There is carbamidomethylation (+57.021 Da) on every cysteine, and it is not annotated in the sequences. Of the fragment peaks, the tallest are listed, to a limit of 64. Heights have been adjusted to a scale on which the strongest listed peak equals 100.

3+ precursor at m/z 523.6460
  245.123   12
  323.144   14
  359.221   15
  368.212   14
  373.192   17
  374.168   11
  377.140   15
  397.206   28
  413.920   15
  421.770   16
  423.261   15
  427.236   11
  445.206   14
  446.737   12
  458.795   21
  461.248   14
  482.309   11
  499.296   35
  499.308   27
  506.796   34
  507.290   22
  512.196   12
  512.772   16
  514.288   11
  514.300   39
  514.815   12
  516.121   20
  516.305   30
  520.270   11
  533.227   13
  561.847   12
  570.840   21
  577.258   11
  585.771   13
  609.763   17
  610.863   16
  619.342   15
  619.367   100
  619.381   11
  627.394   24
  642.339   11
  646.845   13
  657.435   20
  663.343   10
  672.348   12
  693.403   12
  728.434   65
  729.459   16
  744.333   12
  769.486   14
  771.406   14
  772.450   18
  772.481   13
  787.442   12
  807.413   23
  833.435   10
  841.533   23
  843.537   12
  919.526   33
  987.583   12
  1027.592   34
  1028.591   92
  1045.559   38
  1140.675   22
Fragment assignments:
619.367  y(11)^2
728.434  y(6)
514.300  y(9)^2
499.296  y(4)
1027.592  y(9)
397.206  PIGE internal
627.394  y(5)
841.533  y(7)
1140.675  y(10)
570.840  y(10)^2
Sequence: ALFPIGELTKPQVR, high
Modified residues: none
Error: +4.8 ppm
Backbone bonds with an ion: 7 of 13
Taxon: Chryseobacterium nematophagum
Precursor neutral mass: 1567.916 Da
Order not shown by the fragments: A1-F3, G6-E7, P11-R14

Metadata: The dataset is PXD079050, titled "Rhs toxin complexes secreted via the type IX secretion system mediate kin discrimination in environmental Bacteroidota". Organism(s): Chryseobacterium nematophagum. Sample details: material: culture supernatant (secreted proteins); time: overnight culture; extract: TCA precipitation. Digest: trypsin. Tandem mass spectra were obtained on timsTOF HT.